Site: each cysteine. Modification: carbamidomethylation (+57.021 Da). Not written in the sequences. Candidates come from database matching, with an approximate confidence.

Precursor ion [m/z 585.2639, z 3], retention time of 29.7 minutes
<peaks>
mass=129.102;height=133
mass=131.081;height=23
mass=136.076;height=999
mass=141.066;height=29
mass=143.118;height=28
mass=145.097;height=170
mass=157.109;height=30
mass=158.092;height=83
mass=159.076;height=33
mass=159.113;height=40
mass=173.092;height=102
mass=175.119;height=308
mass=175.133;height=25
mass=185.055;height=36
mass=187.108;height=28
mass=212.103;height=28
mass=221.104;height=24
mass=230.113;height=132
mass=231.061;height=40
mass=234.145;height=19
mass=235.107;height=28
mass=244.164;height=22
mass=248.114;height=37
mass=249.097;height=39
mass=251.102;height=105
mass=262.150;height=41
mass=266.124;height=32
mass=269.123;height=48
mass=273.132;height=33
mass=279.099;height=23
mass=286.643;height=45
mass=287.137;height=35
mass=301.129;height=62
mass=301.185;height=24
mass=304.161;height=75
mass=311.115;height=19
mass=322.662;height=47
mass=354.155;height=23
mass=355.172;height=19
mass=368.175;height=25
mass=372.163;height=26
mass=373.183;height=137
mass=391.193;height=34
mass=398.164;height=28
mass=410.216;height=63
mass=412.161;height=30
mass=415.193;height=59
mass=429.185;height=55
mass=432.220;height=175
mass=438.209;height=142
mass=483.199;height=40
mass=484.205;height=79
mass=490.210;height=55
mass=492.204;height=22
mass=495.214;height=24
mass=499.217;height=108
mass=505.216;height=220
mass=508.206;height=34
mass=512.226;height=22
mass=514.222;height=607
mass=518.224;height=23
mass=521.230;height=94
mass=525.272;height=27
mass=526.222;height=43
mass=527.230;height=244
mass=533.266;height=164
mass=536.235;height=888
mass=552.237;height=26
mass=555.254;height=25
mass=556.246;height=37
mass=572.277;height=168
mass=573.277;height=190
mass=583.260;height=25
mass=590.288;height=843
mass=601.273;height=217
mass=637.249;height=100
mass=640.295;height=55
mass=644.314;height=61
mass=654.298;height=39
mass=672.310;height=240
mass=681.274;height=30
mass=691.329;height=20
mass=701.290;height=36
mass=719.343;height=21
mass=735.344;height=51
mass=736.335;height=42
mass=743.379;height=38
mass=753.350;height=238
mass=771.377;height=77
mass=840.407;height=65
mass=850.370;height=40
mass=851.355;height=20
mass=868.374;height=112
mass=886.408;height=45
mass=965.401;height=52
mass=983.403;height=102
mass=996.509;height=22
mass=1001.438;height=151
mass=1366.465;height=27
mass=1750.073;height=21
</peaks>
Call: ATQHYAVDDYGTQER
Conf.: 99%
Modifications: none
Mass error: -0.3 ppm
Share of listed intensity explained: 60%
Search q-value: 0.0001
Residues the ladder does not order: A1-T2, Q3-H4
Peak identities: 136.076 is imm. Y, 590.288 is y5, 175.119 is y1, 672.310 is b6, 753.350 is y6, 601.273 is b5, 573.277 is a5, 432.220 is y3, 145.097 is a2, 572.277 is y5-H2O, 533.266 is y4, 1001.438 is b9, 438.209 is b4, 230.113 is internal TQ, 868.374 is y7, 251.102 is internal DY-CO, 173.092 is b2, 983.403 is y8, 158.092 is y1-NH3, 771.377 is b7, 304.161 is y2, 410.216 is a4, 301.129 is internal HY, 644.314 is a6, 415.193 is y3-NH3, 429.185 is internal QHY, 965.401 is y8-H2O, 735.344 is y6-H2O, 286.643 is y5-H2O++, 886.408 is b8, 850.370 is y7-H2O, 231.061 is internal DD, 483.199 is y8-H2O++, 654.298 is b6-H2O, 743.379 is a7, 287.137 is y2-NH3, 159.076 is internal GT, 273.132 is internal HY-CO, 266.124 is internal QH, 157.109 is y1-H2O, 141.066 is internal GT-H2O, 235.107 is internal YA, 212.103 is internal TQ-H2O, 372.163 is internal HYA, 583.260 is b5-H2O, 368.175 is y6-H2O++, 131.081 is internal GT-CO, 279.099 is internal DY, 492.204 is y8++, 851.355 is y7-NH3

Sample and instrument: Enzyme used for proteolysis: trypsin. The measurements used Q Exactive as the mass spectrometer and HCD for fragmentation.